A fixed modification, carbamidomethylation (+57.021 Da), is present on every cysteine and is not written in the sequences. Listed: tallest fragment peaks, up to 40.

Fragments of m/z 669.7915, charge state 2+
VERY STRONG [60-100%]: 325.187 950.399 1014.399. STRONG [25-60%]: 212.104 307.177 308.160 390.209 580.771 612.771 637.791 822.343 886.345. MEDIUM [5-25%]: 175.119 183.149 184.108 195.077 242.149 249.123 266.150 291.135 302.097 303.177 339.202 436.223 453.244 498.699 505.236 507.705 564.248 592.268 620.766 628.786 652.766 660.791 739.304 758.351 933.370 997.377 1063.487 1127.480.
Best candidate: NPIQM(ox)M(ox)SDSGAR
Reliability: 99%
Also possible: n/a
PTMs: oxidation on M5 and oxidation on M6
Elemental formula: C51H87N17O21S2
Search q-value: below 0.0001
Observed mass: 1337.568 Da
Order taken from the database: G10-A11
Ions assigned:
ion	m/z
b3	325.19
y9	1014.40
y9-CH4SO	950.40
y11++	612.77
y4	390.21
y8	886.35
b3-NH3	308.16
y8-CH4SO	822.34
parent-CH4SO++	637.79
b2	212.10
b3-H2O	307.18
y11-CH4SO++	580.77
a2	184.11
y7	739.30
y6	592.27
b4	453.24
y9-NH3	997.38
y10	1127.48
y9-H2O++	498.70
y9++	507.71
y1	175.12
b2-NH3	195.08
internal-PIQ	339.20
b4-NH3	436.22
y5	505.24
internal-IQ	242.15
y3	303.18
y10-CH4SO	1063.49
y10++	564.25
parent-H2O++	660.79

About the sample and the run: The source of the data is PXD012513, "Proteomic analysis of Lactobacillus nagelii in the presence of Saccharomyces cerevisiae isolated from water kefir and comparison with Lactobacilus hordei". Experimental condition: organism: Liquorilactobacillus hordei; strain: TMW 1.1822; material: whole culture cells; treatment: none (single culture); time: 10 hour; medium: water kefir medium. The protein sample was treated with trypsin for digestion. Fragmentation by HCD; spectra measured on Q Exactive HF.